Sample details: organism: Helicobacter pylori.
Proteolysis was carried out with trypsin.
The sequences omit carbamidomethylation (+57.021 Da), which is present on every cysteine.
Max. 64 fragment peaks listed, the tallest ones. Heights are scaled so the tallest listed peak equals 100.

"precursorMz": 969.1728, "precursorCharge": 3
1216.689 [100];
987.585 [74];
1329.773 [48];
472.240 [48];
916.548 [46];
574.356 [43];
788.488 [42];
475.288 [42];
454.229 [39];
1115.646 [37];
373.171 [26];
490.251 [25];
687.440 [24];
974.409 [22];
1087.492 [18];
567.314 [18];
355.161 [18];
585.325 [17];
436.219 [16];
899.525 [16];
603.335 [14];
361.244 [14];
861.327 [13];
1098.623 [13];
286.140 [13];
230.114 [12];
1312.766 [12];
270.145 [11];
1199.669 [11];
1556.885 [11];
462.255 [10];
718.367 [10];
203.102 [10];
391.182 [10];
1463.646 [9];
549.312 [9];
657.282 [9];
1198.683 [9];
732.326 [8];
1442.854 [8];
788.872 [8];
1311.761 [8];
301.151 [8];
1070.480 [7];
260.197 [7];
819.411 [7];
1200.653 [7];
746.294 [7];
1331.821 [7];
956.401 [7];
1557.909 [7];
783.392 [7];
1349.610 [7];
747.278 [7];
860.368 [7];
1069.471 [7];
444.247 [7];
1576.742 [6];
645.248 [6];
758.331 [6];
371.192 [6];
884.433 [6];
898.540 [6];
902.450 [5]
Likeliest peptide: TTTSVIDTTN(+0.98)DAQNLLTQAQTIVNTLK
Reliability: 0.70
Lower-ranked matches: TTTSVIDTTNDAQ(+0.98)NLLTQAQTIVNTLK (0.20)
The site of the modification is ambiguous.
Fragment annotation for the leading candidate: 260.20 y2+ | 361.24 y3+ | 475.29 y4+ | 574.36 y5+ | 687.44 y6+ | 788.49 y7+ | 916.55 y8+ | 987.59 y9+ | 1115.65 y10+ | 1216.69 y11+ | 1329.77 y12+ | 1442.85 y13+ | 203.10 b2+ | 391.18 b4+ | 490.25 b5+ | 603.34 b6+ | 718.37 b7+ | 819.41 b8+ | 1349.61 b13+ | 1463.65 b14+ | 1576.74 b15+ | 898.54 y8-H2O+ | 899.53 y8-NH3+ | 1098.62 y10-NH3+ | 1198.68 y11-H2O+ | 1199.67 y11-NH3+ | 1311.76 y12-H2O+ | 286.14 b3-H2O+ | 373.17 b4-H2O+ | 472.24 b5-H2O+ | 585.33 b6-H2O+ | 902.45 b9-H2O+ | 462.26 a5+ | 230.11 int TQ | 301.15 int TQA | 1312.77 y12-H2O+ isotope